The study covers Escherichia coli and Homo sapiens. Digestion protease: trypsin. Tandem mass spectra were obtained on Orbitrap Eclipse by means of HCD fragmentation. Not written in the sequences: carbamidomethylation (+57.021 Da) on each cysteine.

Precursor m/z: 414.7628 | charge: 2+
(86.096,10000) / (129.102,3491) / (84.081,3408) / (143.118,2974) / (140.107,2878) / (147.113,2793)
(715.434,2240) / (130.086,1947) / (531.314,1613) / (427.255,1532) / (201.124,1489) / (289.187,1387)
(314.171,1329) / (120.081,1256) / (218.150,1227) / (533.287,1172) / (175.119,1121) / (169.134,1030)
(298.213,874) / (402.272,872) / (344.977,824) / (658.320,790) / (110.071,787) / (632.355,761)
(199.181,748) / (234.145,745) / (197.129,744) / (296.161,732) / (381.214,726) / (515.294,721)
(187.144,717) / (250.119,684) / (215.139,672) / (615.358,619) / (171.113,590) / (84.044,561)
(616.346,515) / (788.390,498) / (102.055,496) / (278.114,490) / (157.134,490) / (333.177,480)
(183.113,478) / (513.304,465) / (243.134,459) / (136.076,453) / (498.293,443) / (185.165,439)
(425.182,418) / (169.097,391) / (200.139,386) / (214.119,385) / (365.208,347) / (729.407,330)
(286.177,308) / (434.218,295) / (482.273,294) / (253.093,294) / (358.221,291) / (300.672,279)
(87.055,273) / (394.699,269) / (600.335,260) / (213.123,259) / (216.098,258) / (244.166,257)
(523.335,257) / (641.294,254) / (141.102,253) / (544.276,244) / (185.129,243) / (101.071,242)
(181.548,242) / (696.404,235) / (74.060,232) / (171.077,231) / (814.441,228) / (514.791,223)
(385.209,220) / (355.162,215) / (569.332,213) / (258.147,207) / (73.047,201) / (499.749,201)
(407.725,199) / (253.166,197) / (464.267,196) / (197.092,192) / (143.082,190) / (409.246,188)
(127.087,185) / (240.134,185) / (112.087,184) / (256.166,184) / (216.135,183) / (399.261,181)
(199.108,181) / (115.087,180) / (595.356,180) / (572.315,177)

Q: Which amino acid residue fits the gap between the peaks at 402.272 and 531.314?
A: The difference is 129.042, which corresponds to glutamate (E), residue mass 129.043.

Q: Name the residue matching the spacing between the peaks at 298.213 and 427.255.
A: The distance between the peaks is 129.042, which fits the residue mass of glutamate (E), 129.043.

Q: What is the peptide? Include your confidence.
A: IK[Propionyl]EIAAK (very likely)

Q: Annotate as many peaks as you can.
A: 84.04 (Imm-E-H2O), 84.08 (Imm-K-NH3), 86.10 (Imm-L/I), 102.06 (Imm-E), 129.10 (y1-H2O), 130.09 (y1-NH3), 147.11 (y1), 200.14 (y2-H2O), 201.12 (y2-NH3), 218.15 (y2), 256.17 (IAA internal), 289.19 (y3), 296.16 (EIA-H2O internal), 298.21 (b2), 314.17 (EIA internal), 358.22 (y6++), 385.21 (EIAA internal), 399.26 (a3), 402.27 (y4), 409.25 (b3-H2O), 427.26 (b3), 498.29 (K[Propionyl]EIA internal), 513.30 (y5-H2O), 531.31 (y5), 715.43 (y6)

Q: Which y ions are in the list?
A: y1, y2, y3, y4, y5 and y6.

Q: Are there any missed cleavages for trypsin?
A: Count: 0.

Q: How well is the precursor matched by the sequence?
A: The theoretical value, m/z 414.7631, yields a relative error of -0.7 ppm.